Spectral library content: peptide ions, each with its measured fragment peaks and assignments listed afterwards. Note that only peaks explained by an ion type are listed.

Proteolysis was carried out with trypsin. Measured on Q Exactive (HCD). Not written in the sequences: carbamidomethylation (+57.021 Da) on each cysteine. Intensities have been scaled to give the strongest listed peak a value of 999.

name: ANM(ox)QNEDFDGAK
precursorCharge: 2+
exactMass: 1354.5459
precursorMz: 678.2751
MZ: [275.171, 895.368, 1006.413, 390.199, 537.264, 186.087, 781.334, 333.121, 652.294, 1023.428, 244.093, 269.125, 218.149]
I: [999, 854, 686, 614, 536, 532, 275, 243, 237, 151, 145, 144, 106]
annotation: ["y3", "y8", "y9-NH3", "y4", "y5", "b2", "y7", "b3", "y6", "y9", "NE internal", "b3-CH4SO", "y2"]
ID confidence: probable

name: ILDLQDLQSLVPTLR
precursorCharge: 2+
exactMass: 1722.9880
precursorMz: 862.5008
MZ: [486.300, 342.199, 1141.649, 785.482, 913.540, 1269.707, 1026.625, 585.367, 199.179, 357.174, 1497.813, 227.173, 175.118, 229.116, 201.122, 470.258, 472.200, 244.091, 1252.679, 1382.791, 242.148, 469.274, 427.287, 455.283, 680.356, 468.290, 811.452, 583.340, 288.201, 1480.790, 1124.621, 389.247, 681.341, 329.179, 1008.526, 158.091, 566.318]
I: [999, 565, 370, 332, 320, 250, 229, 207, 197, 169, 166, 128, 102, 102, 102, 100, 84, 81, 78, 77, 75, 75, 60, 55, 37, 36, 35, 32, 27, 25, 25, 25, 24, 21, 21, 21, 20]
annotation: ["y4", "b3", "y10", "y7", "y8", "y11", "y9", "y5", "a2", "DLQ internal", "y13", "b2", "y1", "LD internal", "SL internal", "LDLQ internal", "DLQD internal", "QD internal", "y11-NH3", "y12", "LQ internal", "y4-NH3", "a4", "b4", "b6-H2O", "y4-H2O", "b7", "b5", "y2", "y13-NH3", "y10-NH3", "y3", "b6-NH3", "LQS internal", "b9-H2O", "y1-NH3", "b5-NH3"]
ID confidence: secure

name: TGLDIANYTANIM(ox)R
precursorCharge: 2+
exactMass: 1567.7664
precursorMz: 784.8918
MZ: [387.185, 1005.506, 1069.500, 934.469, 998.468, 721.362, 657.365, 369.175, 159.075, 201.122, 820.431, 286.137, 272.158, 229.116, 884.424, 175.118, 472.274, 1118.594, 1233.614, 620.316, 556.318, 1297.623, 549.276, 228.133, 500.268, 1182.577, 254.148, 299.170, 571.307, 186.086, 553.291, 322.151, 171.111, 485.279, 158.092, 668.319, 287.136, 482.258]
I: [999, 848, 577, 498, 373, 352, 303, 270, 255, 253, 248, 219, 216, 204, 202, 202, 192, 179, 169, 151, 131, 121, 116, 114, 99, 87, 82, 82, 80, 73, 73, 72, 72, 68, 44, 41, 41, 39]
annotation: ["b4", "y9-CH4SO", "y9", "y8-CH4SO", "y8", "y6", "y6-CH4SO", "b4-H2O", "b2", "LD-CO internal", "y7-CH4SO", "GLD internal", "b3", "LD internal", "y7", "y1", "a5", "y10-CH4SO", "y11-CH4SO", "y5", "y5-CH4SO", "y11", "y4", "NI internal", "b5", "y10", "b3-H2O", "IAN internal", "b6", "AN internal", "b6-H2O", "y2", "GL internal", "y4-CH4SO", "y1-NH3", "b7-NH3", "TAN internal", "b5-H2O"]
ID confidence: secure